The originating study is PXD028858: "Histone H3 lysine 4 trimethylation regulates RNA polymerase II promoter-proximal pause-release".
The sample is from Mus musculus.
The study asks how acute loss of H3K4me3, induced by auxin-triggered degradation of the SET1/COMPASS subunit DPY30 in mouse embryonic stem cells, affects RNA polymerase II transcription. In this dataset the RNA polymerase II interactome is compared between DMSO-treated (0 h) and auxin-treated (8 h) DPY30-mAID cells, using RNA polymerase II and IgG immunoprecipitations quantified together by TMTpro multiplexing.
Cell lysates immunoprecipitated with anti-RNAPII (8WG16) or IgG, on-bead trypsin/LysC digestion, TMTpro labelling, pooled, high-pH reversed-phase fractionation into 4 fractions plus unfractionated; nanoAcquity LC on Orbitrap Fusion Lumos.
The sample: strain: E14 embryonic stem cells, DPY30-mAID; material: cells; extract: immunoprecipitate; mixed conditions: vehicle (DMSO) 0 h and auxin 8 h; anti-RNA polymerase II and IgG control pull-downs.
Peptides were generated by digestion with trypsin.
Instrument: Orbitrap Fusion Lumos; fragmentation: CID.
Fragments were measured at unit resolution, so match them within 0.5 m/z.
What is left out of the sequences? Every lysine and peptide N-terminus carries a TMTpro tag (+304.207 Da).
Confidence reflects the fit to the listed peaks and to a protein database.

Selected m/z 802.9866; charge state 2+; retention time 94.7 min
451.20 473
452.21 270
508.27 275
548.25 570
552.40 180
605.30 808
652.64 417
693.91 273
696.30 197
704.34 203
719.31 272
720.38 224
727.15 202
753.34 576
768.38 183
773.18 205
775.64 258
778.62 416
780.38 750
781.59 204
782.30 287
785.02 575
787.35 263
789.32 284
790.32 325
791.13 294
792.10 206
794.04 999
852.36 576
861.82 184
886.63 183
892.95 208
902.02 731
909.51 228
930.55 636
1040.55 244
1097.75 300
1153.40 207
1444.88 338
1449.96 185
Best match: FLTNGFLGK
Confidence: 99%
Modifications: only the fixed ones
Molecular formula: C64[13C]14H123N13[15N]4O18
Calculated monoisotopic mass: 1603.9583 Da
Precursor mass error: +0.2 ppm
Bond coverage: 6 of 8
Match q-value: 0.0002
Protein: Sodium-coupled neutral amino acid transporter 4 (Slc38a4, Q8R1S9)
Location: 52-60
Species: Mus musculus
Residues whose order the peaks leave open: T3-N4, F6-L7
Fragment annotation:
451.20,y1
508.27,y2
768.38,y4
1040.55,y7
452.21,b1
780.38,b4
794.04,precursor-H2O++